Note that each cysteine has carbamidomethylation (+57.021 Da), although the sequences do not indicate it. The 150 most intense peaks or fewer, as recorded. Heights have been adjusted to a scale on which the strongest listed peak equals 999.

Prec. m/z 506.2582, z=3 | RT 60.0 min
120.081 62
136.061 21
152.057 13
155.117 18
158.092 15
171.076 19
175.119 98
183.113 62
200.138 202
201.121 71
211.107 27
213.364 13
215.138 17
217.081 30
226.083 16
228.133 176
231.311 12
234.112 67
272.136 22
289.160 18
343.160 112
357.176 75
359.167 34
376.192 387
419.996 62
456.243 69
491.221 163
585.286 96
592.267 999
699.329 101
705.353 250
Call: NLDLENLITDSNR, 0.99
Share of listed intensity explained: 87% | Backbone bonds with an ion: 11 of 12 | Termini: one end was not made by the enzyme | Order not shown by the fragments: N1-L2
Peak identities:
ion	m/z
y1	175.119
y2	289.160
y3	376.192
y4	491.221
y5	592.267
y6	705.353
b2	228.133
b3	343.160
b4	456.243
b5	585.286
b6	699.329
y1-NH3	158.092
y2-NH3	272.136
y3-NH3	359.167
b2-NH3	211.107
a2	200.138
int(IT)	215.138
int(TD)	217.081
int(LEN)	357.176

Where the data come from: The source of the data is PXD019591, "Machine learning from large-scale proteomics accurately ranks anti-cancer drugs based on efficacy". organism=Homo sapiens. Recorded for this sample: material: cancer cell line. Digestion protease: trypsin. Tandem mass spectra were obtained on Q Exactive Plus.